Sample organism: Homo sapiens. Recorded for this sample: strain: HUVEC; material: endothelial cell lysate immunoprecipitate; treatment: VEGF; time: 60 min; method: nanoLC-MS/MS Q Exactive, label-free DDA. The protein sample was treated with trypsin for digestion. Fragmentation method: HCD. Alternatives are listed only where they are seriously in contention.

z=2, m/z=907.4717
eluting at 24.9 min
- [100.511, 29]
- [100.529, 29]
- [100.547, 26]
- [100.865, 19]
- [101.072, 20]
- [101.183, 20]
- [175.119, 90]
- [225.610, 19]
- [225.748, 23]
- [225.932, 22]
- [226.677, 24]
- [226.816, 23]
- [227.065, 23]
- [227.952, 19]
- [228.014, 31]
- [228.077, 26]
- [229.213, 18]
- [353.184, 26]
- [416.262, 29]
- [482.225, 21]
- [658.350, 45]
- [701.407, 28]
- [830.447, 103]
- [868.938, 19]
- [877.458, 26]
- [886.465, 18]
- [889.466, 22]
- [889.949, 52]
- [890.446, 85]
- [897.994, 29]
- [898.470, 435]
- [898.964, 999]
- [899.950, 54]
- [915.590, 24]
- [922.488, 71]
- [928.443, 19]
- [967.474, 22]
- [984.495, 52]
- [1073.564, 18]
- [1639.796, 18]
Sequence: QLQELEKDEREQLR
Confidence: 0.90
Lower-ranked matches: -
Modified residues: none
Precursor error: -2.3 ppm
Matched intensity: 71%
Cleavages seen: 6 of 13
Taxon: Homo sapiens
Ion assignments:
175.12 → y1 +R
416.26 → y3 +QL
701.41 → y5 +RE
830.45 → y6 +E
1073.56 → y8 +KD
658.35 → y10++ +LE
984.50 → b8
928.44 → y7-NH3
353.18 → b3-NH3
482.23 → b4-NH3
967.47 → b8-NH3
101.07 → a1
898.47 → parent-H2O++
898.96 → parent-NH3++